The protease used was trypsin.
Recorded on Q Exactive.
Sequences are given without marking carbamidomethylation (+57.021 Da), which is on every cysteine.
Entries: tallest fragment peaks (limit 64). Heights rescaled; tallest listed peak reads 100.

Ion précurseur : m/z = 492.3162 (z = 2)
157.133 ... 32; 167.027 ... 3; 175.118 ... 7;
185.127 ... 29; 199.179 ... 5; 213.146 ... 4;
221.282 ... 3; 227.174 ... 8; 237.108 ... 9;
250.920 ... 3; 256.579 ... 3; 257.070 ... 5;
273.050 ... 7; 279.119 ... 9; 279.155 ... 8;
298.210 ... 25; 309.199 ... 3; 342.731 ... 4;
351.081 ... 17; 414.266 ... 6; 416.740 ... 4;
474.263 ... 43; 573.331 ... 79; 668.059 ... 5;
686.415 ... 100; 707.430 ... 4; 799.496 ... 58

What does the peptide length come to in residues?
Number of residues: 9.

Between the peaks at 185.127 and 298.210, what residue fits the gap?
A difference of 113.083 is observed; it matches leucine or isoleucine (L/I), residue mass 113.084.

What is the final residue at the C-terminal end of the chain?
Residue: arginine (R).

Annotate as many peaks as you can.
y1 +R: 175.118
y4 +GLE: 474.263
y5 +V: 573.331
y6 +L: 686.415
y7 +I: 799.496
b2 +AL: 185.127
b3 +I: 298.210
a2: 157.133
internal LI-CO: 199.179
internal LI: 227.174

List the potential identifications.
- ALILVGLER (high, 99%)

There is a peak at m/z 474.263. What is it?
m/z 474.263 corresponds to y4, i.e. the last 4 residues (GLER), charge 1+.

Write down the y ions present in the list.
y1, y4, y5, y6 and y7.